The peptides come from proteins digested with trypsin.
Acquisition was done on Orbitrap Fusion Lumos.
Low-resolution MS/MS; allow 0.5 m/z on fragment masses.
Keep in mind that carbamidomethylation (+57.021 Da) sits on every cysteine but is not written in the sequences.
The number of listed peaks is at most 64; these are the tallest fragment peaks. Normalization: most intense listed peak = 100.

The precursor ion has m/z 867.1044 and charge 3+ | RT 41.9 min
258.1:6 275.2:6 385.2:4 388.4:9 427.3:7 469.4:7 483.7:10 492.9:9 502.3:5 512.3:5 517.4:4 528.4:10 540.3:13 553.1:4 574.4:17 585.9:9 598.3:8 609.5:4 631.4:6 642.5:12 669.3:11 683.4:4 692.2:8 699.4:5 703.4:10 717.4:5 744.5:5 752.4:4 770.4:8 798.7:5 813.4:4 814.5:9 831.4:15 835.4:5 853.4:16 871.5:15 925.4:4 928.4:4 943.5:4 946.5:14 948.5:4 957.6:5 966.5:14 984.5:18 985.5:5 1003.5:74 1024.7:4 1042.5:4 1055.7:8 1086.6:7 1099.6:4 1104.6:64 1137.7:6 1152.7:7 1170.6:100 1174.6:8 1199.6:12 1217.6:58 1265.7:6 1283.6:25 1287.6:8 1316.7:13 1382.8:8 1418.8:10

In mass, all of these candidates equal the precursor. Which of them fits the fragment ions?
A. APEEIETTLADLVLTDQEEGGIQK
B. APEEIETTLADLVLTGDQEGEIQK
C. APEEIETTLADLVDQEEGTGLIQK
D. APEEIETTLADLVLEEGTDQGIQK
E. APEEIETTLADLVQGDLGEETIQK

Final answer: B, APEEIETTLADLVLTGDQEGEIQK. Ion matches (b and y): 21 for A, 25 for B, 16 for C, 18 for D and 16 for E.

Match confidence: 99%
Fragment ions:
275.2 y2
388.4 y3
517.4 y4
574.4 y5
703.4 y6
831.4 y7
946.5 y8
1003.5 y9
502.3 y9++
1104.6 y10
1217.6 y11
609.5 y11++
1316.7 y12
427.3 b4
540.3 b5
669.3 b6
770.4 b7
871.5 b8
984.5 b9
492.9 b9++
1055.7 b10
528.4 b10++
1170.6 b11
585.9 b11++
1283.6 b12
642.5 b12++
1382.8 b13
258.1 y2-NH3
813.4 y7-H2O
814.5 y7-NH3
928.4 y8-H2O
1086.6 y10-H2O
1199.6 y11-H2O
752.4 b7-H2O
853.4 b8-H2O
1152.7 b11-H2O
1265.7 b12-H2O
512.3 a5